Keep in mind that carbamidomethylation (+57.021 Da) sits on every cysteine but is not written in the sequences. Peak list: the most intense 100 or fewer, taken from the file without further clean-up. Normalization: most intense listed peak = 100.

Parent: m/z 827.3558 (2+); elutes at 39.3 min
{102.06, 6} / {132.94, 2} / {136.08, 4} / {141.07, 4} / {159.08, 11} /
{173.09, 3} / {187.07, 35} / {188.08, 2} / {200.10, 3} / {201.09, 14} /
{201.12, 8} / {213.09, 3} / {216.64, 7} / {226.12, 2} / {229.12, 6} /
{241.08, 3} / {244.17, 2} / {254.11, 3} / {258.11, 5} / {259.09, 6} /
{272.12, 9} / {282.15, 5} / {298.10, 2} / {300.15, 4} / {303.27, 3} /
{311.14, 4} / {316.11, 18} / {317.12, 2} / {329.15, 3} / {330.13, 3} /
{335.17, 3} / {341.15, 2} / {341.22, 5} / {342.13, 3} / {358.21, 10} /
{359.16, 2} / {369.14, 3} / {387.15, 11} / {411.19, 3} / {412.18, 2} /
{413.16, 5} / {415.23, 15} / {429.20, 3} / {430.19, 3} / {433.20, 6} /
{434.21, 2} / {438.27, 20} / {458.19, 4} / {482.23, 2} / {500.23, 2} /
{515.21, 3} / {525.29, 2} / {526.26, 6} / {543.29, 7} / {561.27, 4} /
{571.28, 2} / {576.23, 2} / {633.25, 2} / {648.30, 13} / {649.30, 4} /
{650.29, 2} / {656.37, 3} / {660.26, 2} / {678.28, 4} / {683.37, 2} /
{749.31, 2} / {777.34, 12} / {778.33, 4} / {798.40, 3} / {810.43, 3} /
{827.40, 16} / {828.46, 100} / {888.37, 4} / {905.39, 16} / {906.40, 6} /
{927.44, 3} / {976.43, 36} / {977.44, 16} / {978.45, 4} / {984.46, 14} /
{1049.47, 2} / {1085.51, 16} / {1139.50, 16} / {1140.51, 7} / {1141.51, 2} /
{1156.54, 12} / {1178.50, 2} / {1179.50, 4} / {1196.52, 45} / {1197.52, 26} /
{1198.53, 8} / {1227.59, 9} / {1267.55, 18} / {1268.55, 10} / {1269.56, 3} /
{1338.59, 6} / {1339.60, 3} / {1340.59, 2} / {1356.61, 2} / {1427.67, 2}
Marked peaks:
  433.20 y3 +REE
  561.27 y4 +Q
  648.30 y5 +S
  777.34 y6 +E
  905.39 y7 +Q
  976.43 y8 +A
  1139.50 y9 +Y
  1196.52 y10 +G
  1267.55 y11 +A
  1338.59 y12 +A
  187.07 b2 +GE
  316.11 b3 +E
  387.15 b4 +A
  458.19 b5 +A
  515.21 b6 +G
  678.28 b7 +Y
  749.31 b8 +A
  259.09 y2-H2O
  888.37 y7-NH3
  1178.50 y10-H2O
  1179.50 y10-NH3
  298.10 b3-H2O
  369.14 b4-H2O
  660.26 b7-H2O
  159.08 a2
  359.16 a4
  430.19 a5
  173.09 int EA-CO
  200.10 int AQ
  201.09 int EA
  254.11 int EAA-H2O
  258.11 int QE
  272.12 int EAA
  311.14 int AQE-H2O
  329.15 int AQE
  330.13 int EEA
  102.06 immonium E
  136.08 immonium Y
  188.08 b2 M+1
  317.12 b3 M+1
  434.21 y3 M+1
  649.30 y5 M+1
  778.33 y6 M+1
  906.40 y7 M+1
  977.44 y8 M+1
  978.45 y8 M+2
  1140.51 y9 M+1
  1141.51 y9 M+2
  1197.52 y10 M+1
  1198.53 y10 M+2
  1268.55 y11 M+1
  1269.56 y11 M+2
  1339.60 y12 M+1
  1340.59 y12 M+2
Rank 1: GEEAAGYAQESQREE
Match confidence: 99%
Lower-ranked matches: none close
Mods: none | Chemical formula: C66H100N20O30 | Cleavages seen: 11 of 14 | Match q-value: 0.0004 | Taxon: Homo sapiens | Specificity: one end was not made by the enzyme

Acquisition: The sample is from Homo sapiens. The digest was prepared with trypsin. Peptides were fragmented with HCD and the spectra were recorded on Q Exactive HF.